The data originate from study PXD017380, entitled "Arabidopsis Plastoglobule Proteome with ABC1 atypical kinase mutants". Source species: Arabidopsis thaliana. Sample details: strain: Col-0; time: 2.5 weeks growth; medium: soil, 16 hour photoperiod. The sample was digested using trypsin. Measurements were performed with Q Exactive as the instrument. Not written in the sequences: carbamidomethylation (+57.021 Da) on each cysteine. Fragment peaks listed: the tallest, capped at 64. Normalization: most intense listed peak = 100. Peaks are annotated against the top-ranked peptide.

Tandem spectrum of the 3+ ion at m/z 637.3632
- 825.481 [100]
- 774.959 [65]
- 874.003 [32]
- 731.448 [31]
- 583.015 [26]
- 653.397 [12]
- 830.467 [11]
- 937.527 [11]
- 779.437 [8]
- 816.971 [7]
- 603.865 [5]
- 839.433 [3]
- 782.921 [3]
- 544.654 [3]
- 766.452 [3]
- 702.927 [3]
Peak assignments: 937.527 y8, 603.865 y10^2, 653.397 y11^2, 702.927 y12^2, 731.448 y13^2, 774.959 y14^2, 825.481 y15^2, 874.003 y16^2, 766.452 y14-17^2, 816.971 y15-17^2
Leading candidate: YPTSGVVLRPGFIYGKR
Est. probability: 0.99
Competing matches: none found
Modifications: none | Molecular formula: C90H140N24O22 | Theoretical neutral mass: 1909.0574 Da | Precursor mass error: +5.4 ppm | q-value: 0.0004 | Neutral mass: 1909.068 Da | Stretches of unproven order: L8-R9, P10-R17